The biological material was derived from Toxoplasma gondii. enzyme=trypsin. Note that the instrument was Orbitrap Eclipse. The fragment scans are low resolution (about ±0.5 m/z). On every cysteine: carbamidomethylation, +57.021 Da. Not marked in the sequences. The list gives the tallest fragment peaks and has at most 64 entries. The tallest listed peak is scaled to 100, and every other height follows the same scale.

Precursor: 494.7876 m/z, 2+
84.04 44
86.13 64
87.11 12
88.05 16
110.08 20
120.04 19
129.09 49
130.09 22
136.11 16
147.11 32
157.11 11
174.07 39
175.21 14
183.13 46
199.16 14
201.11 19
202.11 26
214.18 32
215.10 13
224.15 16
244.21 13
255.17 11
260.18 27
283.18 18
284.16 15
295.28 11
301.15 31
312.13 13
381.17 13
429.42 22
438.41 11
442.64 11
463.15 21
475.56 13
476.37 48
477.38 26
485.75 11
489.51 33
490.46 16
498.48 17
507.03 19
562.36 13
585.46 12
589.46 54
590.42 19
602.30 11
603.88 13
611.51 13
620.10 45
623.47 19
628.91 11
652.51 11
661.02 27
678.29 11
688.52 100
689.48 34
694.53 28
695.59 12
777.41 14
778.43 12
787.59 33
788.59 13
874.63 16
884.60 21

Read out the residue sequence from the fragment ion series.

Precursor record: m/z 494.7876 | charge 2+ | neutral mass 987.561 Da.

y ladder from the C-terminus, baseline water + proton = 19.018:
y1 147.11: +128.09 = K/Q
y2 260.18: +113.07 = L/I
y4 476.37: +216.19 = possibly D + T, or E + S
y5 589.46: +113.09 = L/I
y6 688.52: +99.06 = V
y7 787.59: +99.07 = V
y8 874.63: +87.04 = S
From: last y ion; to: whole peptide (MH+); difference: 113.94 = N

b series, read from the N-terminus, starting from a proton (1.007):
b2 202.11: +201.10 = possibly N + S
b3 301.15: +99.04 = V

From these steps alone: NSVVL<216.19>L(K/Q). I and L are not distinguished.

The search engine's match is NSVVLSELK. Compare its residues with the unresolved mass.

Gap 216.19 -> SE (216.075)
Whole peptide: calculated 987.560 Da, measured 987.561.

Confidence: very high, 99%
Marked peaks:
- 688.52: y6
- 86.13: imm(L/I)
- 589.46: y5
- 129.09: y1-H2O
- 476.37: y4
- 174.07: a2
- 689.48: y6 iso1
- 787.59: y7
- 147.11: y1
- 301.15: b3
- 260.18: y2
- 202.11: b2
- 590.42: y5 iso1
- 283.18: b3-H2O
- 874.63: y8
- 788.59: y7 iso1
- 485.75: precursor-H2O(2+)
- 295.28: y5(2+)